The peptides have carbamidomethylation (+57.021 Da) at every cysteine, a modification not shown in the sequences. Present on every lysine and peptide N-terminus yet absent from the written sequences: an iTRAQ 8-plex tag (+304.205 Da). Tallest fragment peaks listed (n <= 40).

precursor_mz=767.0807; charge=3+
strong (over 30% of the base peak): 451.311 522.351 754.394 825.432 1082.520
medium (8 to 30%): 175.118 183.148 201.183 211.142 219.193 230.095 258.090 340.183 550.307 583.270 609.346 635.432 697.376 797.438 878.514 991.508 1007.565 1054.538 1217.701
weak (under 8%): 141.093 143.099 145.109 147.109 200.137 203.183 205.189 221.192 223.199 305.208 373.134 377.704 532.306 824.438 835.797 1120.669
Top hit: GTSFGAPCPLENELAK
Probability: 0.99
Other candidates: none
Mods: only the fixed ones
Monoisotopic mass: 2298.2139 Da
Intensity explained: 79%
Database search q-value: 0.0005
Protein: glutamate-1-semialdehyde 2,1-aminomutase (PTTT1_LOCUS9835, A0A8J9S1V9)
Protein's organism: Phaeodactylum tricornutum
Neutral mass: 2298.220 Da
Labelled peaks:
183.148: internal PL-CO
211.142: internal PL
230.095: internal PC-CO
258.090: internal PC
305.208: whole tag
340.183: internal PLE
373.134: internal ENE
451.311: y1
522.351: y2
532.306: b3-H2O
550.307: b3
583.270: internal PLENE
609.346: y8^2
635.432: y3
697.376: b4
754.394: b5
797.438: a6
825.432: b6
878.514: y5
1007.565: y6
1082.520: b8
1217.701: y8

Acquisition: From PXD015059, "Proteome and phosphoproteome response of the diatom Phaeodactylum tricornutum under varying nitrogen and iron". The sample analysed here came from Phaeodactylum tricornutum. Trypsin digestion, iTRAQ 8-plex labelling, fractionation, IMAC phosphopeptide enrichment for phospho runs, LC-MS/MS on LTQ Orbitrap Velos or Velos Pro. Experimental condition: material: cells. Peptides were generated by digestion with trypsin. Instrument of acquisition: LTQ Orbitrap Velos.